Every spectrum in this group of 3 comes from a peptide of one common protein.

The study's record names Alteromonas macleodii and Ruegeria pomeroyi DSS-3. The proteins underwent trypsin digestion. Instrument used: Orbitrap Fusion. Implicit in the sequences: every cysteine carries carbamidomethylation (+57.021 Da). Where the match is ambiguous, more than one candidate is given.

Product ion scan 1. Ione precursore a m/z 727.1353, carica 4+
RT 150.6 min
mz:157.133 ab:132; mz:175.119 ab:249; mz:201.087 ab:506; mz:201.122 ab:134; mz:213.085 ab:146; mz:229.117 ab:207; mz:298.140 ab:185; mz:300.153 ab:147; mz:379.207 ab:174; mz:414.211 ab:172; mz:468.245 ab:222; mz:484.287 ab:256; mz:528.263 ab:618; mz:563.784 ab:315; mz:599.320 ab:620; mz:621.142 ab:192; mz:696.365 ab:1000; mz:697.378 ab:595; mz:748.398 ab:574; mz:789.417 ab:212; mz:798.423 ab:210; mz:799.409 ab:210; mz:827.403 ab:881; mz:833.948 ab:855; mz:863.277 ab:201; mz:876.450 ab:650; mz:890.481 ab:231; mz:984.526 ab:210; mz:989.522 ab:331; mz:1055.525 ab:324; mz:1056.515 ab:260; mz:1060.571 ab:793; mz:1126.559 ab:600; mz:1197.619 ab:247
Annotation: 175.12 [y1 +R] | 748.40 [y7] | 876.45 [y8 +Q] | 989.52 [y9 +I] | 1060.57 [y10 +A] | 1197.62 [y11 +H] | 599.32 [y11(2+)] | 833.95 [y16(2+)] | 890.48 [y17(2+) +L] | 484.29 [b4] | 696.37 [b6 +PD] | 827.40 [b7 +M] | 414.21 [b7(2+)] | 1055.53 [b9 +LD] | 528.26 [b9(2+)] | 1126.56 [b10 +A] | 563.78 [b10(2+)] | 798.42 [b15(2+)] | 789.42 [b15-H2O(2+)] | 799.41 [a7] | 201.09 [internal AE] | 201.12 [internal LD-CO] | 213.09 [internal PD] | 229.12 [internal LD] | 300.15 [internal LDA] | 379.21 [internal GLHA]
Peptide candidates:
* LRDVPDMLDALAEVGLHAIQTSGNTIR | confident

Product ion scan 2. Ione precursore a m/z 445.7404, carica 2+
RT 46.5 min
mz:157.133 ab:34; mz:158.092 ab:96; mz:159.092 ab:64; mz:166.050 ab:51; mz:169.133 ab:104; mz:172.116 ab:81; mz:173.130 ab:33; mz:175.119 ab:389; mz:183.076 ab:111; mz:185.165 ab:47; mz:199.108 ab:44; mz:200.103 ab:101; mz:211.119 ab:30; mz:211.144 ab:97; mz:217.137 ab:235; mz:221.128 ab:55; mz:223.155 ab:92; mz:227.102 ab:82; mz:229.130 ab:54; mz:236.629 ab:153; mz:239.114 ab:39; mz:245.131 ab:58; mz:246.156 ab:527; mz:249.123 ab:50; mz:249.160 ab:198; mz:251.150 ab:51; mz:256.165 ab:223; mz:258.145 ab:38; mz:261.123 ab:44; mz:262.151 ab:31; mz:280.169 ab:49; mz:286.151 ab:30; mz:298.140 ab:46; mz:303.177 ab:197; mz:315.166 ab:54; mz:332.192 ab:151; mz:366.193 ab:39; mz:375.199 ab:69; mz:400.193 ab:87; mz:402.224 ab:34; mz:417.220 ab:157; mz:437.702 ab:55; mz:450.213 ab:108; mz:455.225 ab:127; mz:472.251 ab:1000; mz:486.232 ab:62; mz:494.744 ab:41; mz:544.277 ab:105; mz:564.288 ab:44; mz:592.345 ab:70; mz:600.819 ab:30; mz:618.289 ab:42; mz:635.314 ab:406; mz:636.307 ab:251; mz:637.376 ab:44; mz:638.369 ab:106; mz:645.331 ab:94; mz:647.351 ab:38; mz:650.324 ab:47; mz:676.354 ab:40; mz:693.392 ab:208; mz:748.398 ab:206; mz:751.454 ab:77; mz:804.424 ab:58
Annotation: 175.12 [y1 +R] | 246.16 [y2 +A] | 375.20 [y3 +E] | 472.25 [y4 +P] | 236.63 [y4(2+)] | 635.31 [y5 +Y] | 748.40 [y6 +L] | 256.17 [b3 +AAL] | 158.09 [y1-NH3] | 229.13 [y2-NH3] | 455.23 [y4-NH3] | 618.29 [y5-NH3] | 366.19 [y6-NH3(2+)] | 199.11 [internal PE-CO] | 227.10 [internal PE] | 261.12 [internal YP] | 298.14 [internal PEA]
Peptide candidates:
* AALYPEAR | confident

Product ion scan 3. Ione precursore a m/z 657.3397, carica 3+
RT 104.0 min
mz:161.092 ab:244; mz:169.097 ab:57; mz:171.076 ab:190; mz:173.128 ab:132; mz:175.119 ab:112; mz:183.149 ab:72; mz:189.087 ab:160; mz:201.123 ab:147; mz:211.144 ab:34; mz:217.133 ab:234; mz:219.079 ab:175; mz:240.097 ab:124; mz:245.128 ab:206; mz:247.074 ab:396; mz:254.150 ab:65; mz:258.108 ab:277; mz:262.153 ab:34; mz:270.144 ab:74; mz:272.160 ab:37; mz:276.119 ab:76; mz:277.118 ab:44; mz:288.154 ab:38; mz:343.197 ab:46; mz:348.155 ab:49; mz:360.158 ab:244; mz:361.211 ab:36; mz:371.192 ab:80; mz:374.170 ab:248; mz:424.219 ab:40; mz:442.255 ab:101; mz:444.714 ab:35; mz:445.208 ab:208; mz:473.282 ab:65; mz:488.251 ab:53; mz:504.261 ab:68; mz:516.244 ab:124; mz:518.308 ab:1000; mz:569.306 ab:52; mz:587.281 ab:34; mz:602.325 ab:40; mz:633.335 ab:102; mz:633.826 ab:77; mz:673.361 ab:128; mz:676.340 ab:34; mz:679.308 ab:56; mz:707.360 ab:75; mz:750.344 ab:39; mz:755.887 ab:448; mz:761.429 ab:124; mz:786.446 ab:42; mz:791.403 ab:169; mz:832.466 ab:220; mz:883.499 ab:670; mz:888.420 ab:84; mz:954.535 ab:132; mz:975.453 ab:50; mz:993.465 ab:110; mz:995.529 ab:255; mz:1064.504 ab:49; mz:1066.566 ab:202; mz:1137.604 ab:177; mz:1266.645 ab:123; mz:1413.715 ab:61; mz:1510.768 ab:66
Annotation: 175.12 [y1 +R] | 518.31 [y4 +PVF] | 633.34 [y5 +D] | 761.43 [y6 +K] | 832.47 [y7 +A] | 995.53 [y8 +Y] | 1066.57 [y9 +A] | 1137.60 [y10 +A] | 569.31 [y10(2+)] | 1266.65 [y11 +E] | 633.83 [y11(2+)] | 1413.72 [y12 +F] | 707.36 [y12(2+)] | 1510.77 [y13 +P] | 755.89 [y13(2+)] | 791.40 [y14(2+) +A] | 189.09 [b2 +TS] | 276.12 [b3 +S] | 171.08 [b2-H2O] | 258.11 [b3-H2O] | 371.19 [b4-H2O] | 161.09 [a2] | 169.10 [internal AP] | 173.13 [internal SL-CO] | 201.12 [internal SL] | 217.13 [internal PF-CO] | 245.13 [internal PF] | 254.15 [internal SLA-H2O] | 270.14 [internal SSL-H2O] | 272.16 [internal SLA] | 277.12 [internal FE] | 288.15 [internal SSL] | 348.16 [internal FEA] | 374.17 [internal PFE] | 445.21 [internal APFE] | 516.24 [internal PFEAA] | 679.31 [internal PFEAAY]
Peptide candidates:
* TSSLAPFEAAYAKDPVFR | confident

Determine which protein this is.
Sulfite reductase, putative (SPO2634, Q5LQ62, Ruegeria pomeroyi).

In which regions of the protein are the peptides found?
LRDVPDMLDALAEVGLHAIQTSGNTIR (98-124), TSSLAPFEAAYAKDPVFR (299-316), AALYPEAR (543-550).

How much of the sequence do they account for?
The protein has 554 residues and they cover 53 of them (10%).